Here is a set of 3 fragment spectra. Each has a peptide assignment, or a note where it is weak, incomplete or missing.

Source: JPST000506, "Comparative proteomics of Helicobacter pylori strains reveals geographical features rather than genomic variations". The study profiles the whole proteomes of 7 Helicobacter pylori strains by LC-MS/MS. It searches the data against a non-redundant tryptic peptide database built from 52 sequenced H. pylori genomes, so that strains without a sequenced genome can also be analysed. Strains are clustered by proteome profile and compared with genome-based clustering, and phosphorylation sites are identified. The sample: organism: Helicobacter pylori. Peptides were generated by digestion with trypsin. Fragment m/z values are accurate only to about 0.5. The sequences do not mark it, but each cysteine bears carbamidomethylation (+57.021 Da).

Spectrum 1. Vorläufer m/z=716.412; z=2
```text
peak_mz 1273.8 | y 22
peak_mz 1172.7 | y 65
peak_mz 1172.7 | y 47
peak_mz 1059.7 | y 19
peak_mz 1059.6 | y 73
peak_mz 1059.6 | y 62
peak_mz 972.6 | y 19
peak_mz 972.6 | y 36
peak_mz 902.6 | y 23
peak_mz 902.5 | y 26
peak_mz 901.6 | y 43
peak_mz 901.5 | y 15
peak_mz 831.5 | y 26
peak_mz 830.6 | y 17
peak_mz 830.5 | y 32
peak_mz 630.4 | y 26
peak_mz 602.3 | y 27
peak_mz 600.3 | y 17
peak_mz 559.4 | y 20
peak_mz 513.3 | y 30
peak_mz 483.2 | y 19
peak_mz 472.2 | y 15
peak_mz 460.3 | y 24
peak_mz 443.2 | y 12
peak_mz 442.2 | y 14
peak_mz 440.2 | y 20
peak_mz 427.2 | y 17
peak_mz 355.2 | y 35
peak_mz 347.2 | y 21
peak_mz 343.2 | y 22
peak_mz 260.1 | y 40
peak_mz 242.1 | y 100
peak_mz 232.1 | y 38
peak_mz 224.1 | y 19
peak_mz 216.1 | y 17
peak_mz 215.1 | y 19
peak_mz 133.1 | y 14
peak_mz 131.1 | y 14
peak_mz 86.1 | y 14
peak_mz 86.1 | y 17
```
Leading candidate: KIRNAM[Oxidation]LESLLK
Confidence in the match: possible, 55%
Labelled peaks:
260.1	y2
460.3	y4
242.1	b2
972.6	b8
1059.6	b9
1172.7	b10
224.1	b2-18
86.1	imm L/I

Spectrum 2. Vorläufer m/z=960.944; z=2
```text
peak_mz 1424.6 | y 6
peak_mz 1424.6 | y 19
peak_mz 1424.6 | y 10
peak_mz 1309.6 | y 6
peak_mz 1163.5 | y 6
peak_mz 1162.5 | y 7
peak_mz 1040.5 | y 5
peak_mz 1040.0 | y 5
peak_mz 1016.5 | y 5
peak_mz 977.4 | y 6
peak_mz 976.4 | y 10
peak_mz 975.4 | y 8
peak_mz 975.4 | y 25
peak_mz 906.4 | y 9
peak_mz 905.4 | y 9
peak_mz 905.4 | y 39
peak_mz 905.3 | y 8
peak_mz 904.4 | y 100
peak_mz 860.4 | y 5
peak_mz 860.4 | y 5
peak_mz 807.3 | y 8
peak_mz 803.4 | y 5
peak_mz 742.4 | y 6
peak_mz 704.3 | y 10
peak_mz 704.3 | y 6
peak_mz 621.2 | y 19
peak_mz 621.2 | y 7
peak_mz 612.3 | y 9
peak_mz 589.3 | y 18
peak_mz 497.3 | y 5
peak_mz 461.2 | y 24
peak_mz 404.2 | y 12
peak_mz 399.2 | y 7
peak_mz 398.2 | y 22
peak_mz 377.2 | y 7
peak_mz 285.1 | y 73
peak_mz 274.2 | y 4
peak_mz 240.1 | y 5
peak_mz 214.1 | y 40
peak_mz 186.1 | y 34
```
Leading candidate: no peptide assigned

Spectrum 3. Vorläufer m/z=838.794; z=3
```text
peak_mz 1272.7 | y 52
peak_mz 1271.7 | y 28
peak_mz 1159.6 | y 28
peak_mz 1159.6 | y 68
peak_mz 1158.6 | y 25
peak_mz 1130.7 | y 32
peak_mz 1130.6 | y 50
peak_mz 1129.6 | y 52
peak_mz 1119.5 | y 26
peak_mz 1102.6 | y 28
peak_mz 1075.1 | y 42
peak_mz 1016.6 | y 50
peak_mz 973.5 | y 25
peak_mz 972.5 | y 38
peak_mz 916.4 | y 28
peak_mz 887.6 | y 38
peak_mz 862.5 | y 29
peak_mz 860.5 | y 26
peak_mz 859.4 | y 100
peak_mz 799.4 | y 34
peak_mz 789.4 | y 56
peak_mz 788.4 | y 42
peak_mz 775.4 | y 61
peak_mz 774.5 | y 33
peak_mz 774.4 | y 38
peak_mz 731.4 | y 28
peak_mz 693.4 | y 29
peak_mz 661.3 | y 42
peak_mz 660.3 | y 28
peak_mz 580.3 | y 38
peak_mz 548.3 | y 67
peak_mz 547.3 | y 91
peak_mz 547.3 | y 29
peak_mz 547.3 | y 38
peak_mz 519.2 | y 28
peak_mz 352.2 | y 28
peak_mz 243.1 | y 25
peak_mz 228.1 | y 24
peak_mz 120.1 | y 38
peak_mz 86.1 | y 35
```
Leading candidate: VFYHLQAIEGLLNQLNIPFER
Confidence in the match: probable, 85%
Modified residues: none
Formula: C118H180N30O31
Cleavages seen: 12 of 20
Stretches of unproven order: V1-H4, E9-G10, Q14-L15, P18-R21
Labelled peaks:
548.3	y4
661.3	y5
775.4	y6
1016.6	y8
1130.6	y9
547.3	b4
660.3	b5
788.4	b6
859.4	b7
972.5	b8
1158.6	b10
580.3	b10^2+
1271.7	b11
519.2	a4
86.1	imm L/I
120.1	imm F
860.5	b7 iso1
973.5	b8 iso1